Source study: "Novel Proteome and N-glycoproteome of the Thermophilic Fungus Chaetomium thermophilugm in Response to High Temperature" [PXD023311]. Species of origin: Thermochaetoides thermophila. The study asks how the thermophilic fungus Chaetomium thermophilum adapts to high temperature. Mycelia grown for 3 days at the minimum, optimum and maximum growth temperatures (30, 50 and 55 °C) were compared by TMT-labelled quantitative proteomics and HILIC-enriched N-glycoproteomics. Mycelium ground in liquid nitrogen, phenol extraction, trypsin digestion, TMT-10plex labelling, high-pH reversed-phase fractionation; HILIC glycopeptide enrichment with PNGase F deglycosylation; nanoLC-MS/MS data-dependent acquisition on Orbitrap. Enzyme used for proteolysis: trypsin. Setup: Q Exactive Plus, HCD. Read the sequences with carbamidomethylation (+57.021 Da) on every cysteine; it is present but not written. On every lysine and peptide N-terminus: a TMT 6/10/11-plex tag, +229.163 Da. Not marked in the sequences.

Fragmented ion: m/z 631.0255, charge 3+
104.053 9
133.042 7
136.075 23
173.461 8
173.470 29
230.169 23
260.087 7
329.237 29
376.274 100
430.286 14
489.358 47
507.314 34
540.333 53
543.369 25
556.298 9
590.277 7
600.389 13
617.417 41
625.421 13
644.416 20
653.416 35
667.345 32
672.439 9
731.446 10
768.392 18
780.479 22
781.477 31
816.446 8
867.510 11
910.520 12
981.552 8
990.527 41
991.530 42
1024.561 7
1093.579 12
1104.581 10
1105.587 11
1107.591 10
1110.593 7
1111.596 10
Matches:
1. VPNIQENSYQIK | 99%
Modifications: only the fixed ones; Error: -3.7 ppm; Share of listed intensity explained: 58%; Bonds covered: 10 of 11; From protein: Nucleoporin POM152 (POM152, G0SB44); Location: 710-721; Measured neutral mass: 1890.055 Da; Order not shown by the fragments: P2-N3
Fragment matches:
104.053 9 none
133.042 7 none
136.075 23 imm(Y)
173.461 8 none
173.470 29 none
230.169 23 cleaved tag
260.087 7 none
329.237 29 b1
376.274 100 y1
430.286 14 none
489.358 47 y2
507.314 34 none
540.333 53 b3
543.369 25 none
556.298 9 none
590.277 7 none
600.389 13 y3-NH3
617.417 41 y3
625.421 13 a4
644.416 20 none
653.416 35 b4
667.345 32 none
672.439 9 none
731.446 10 none
768.392 18 none
780.479 22 y4
781.477 31 b5
816.446 8 none
867.510 11 y5
910.520 12 b6
981.552 8 y6
990.527 41 none
991.530 42 none
1024.561 7 b7
1093.579 12 b8-H2O
1104.581 10 none
1105.587 11 none
1107.591 10 none
1110.593 7 y7
1111.596 10 b8
Another precursor seems to contribute: SIITSSGDMTCMK [z=3] - 430.29 = b2, 507.31 = y2, 543.37 = b3, 644.42 = b4, 667.35 = y3, 731.45 = b5, 768.39 = y4, 990.53 = b8